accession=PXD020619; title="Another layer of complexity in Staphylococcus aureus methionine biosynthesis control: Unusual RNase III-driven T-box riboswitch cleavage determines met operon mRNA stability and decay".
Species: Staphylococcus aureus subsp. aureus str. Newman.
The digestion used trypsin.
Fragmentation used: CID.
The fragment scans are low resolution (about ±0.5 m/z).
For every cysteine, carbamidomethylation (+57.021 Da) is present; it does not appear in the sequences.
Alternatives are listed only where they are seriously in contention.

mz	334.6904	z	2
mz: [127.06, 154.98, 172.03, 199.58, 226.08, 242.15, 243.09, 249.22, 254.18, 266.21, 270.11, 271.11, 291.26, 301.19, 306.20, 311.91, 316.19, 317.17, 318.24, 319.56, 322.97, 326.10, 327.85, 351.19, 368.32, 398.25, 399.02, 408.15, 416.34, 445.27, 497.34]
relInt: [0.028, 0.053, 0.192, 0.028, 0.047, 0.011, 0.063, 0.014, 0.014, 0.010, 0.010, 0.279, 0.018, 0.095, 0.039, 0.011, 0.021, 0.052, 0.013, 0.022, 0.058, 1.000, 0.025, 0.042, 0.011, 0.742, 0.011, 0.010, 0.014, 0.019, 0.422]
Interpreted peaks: 301.19 (y3 +GPK), 398.25 (y4 +P), 199.58 (y4^2), 497.34 (y5 +V), 306.20 (y6^2 +N), 172.03 (b2 +GN), 271.11 (b3 +V), 226.08 (y2-H2O), 154.98 (b2-NH3), 351.19 (b4-NH3), 243.09 (a3), 326.10 (p-H2O^2)
First choice: GNVPGPK
Match confidence: confident, 98%
Mods: none
Share of listed intensity explained: 89%
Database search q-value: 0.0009
Neutral mass: 667.366 Da